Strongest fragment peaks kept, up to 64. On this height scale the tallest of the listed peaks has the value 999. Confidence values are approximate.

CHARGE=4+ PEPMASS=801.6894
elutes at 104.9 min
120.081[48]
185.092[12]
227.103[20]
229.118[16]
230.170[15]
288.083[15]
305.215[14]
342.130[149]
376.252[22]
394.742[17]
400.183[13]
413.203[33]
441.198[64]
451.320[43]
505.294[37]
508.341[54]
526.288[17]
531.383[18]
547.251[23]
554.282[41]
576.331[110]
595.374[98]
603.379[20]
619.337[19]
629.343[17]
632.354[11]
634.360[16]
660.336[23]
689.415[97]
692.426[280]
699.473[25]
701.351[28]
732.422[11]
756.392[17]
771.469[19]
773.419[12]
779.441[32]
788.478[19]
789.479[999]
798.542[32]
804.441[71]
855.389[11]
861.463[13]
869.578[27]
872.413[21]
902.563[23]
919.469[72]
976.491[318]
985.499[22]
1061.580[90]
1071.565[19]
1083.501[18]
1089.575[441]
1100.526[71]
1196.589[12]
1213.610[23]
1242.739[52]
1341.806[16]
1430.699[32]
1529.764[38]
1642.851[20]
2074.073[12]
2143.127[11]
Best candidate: (tmtpro)-AEALDDGLPEDVLFGNLDLLPPSGK(tmtpro)
Reliability: 99%
Modified residues: a TMTpro tag on the N-terminus and a TMTpro tag on K25
Elemental formula: C132[13C]14H233N29[15N]4O46
Theoretical neutral mass: 3202.7259 Da
Precursor error: +0.8 ppm
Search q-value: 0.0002
Measured neutral mass: 3202.728 Da
Assigned peaks:
120.081[48] [imm(F)]
185.092[12] [internal PS]
227.103[20] [internal PE]
229.118[16] [internal LD]
230.170[15] [?]
288.083[15] [internal DDG]
305.215[14] [tag ion]
342.130[149] [internal PED]
376.252[22] [b(1)]
394.742[17] [?]
400.183[13] [internal GNLD]
413.203[33] [?]
441.198[64] [internal PEDV]
451.320[43] [y(1)]
505.294[37] [b(2)]
508.341[54] [y(2)]
526.288[17] [?]
531.383[18] [?]
547.251[23] [?]
554.282[41] [internal PEDVL]
576.331[110] [b(3)]
595.374[98] [y(3)]
603.379[20] [?]
619.337[19] [?]
629.343[17] [?]
632.354[11] [?]
634.360[16] [?]
660.336[23] [?]
689.415[97] [b(4)]
692.426[280] [y(4)]
699.473[25] [?]
701.351[28] [internal PEDVLF]
732.422[11] [?]
756.392[17] [?]
771.469[19] [y(5)-H2O]
773.419[12] [?]
779.441[32] [?]
788.478[19] [?]
789.479[999] [y(5)]
798.542[32] [?]
804.441[71] [b(5)]
855.389[11] [?]
861.463[13] [?]
869.578[27] [?]
872.413[21] [?]
902.563[23] [y(6)]
919.469[72] [b(6)]
976.491[318] [b(7)]
985.499[22] [?]
1061.580[90] [a(8)]
1071.565[19] [b(8)-H2O]
1083.501[18] [?]
1089.575[441] [b(8)]
1100.526[71] [?]
1196.589[12] [?]
1213.610[23] [?]
1242.739[52] [?]
1341.806[16] [?]
1430.699[32] [b(11)]
1529.764[38] [b(12)]
1642.851[20] [b(13)]
2074.073[12] [b(17)]
2143.127[11] [?]

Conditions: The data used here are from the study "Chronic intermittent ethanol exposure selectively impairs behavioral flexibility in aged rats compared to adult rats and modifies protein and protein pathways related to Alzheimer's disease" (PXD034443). Species: Rattus norvegicus. Sample details: material: hippocampus; time: young adult (8 weeks old at start); tmt mix: ethanol gavage and water gavage rats; fraction: 22. Proteins were cut into peptides with trypsin. Which instrument? Q Exactive HF.